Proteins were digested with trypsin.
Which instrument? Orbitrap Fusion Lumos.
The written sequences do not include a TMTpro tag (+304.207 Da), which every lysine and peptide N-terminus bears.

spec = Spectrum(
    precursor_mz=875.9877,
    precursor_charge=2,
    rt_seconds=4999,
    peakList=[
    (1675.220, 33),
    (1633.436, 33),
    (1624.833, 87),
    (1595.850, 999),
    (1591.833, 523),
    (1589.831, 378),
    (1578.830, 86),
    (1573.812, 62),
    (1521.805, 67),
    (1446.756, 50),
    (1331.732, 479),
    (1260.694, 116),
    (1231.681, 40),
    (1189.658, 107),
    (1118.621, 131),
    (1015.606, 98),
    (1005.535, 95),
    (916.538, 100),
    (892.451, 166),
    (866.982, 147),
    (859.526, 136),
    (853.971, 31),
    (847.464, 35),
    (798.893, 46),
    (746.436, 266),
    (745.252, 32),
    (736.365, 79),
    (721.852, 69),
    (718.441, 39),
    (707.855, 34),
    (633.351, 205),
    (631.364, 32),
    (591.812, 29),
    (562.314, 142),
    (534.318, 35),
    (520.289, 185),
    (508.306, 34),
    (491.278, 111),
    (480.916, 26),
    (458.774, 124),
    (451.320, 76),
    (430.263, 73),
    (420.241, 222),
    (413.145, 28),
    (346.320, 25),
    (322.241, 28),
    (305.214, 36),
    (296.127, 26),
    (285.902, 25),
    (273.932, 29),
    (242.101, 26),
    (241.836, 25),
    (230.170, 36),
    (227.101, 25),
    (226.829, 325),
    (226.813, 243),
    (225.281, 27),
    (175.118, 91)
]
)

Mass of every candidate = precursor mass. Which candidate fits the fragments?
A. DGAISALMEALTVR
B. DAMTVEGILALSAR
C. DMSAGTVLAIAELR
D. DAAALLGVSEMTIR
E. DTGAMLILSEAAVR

DAAALLGVSEMTIR, candidate D.

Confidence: 99%
Ions assigned: 175.118 (y1); 520.289 (y4); 736.365 (y6); 892.451 (y8); 1005.535 (y9); 1118.621 (y10); 1189.658 (y11); 1260.694 (y12); 1331.732 (y13); 420.241 (b1); 491.278 (b2); 562.314 (b3); 633.351 (b4); 746.436 (b5); 859.526 (b6); 916.538 (b7); 1015.606 (b8); 1231.681 (b10); 534.318 (a3); 718.441 (a5); 866.982 (precursor-H2O++); 305.214 (intact tag)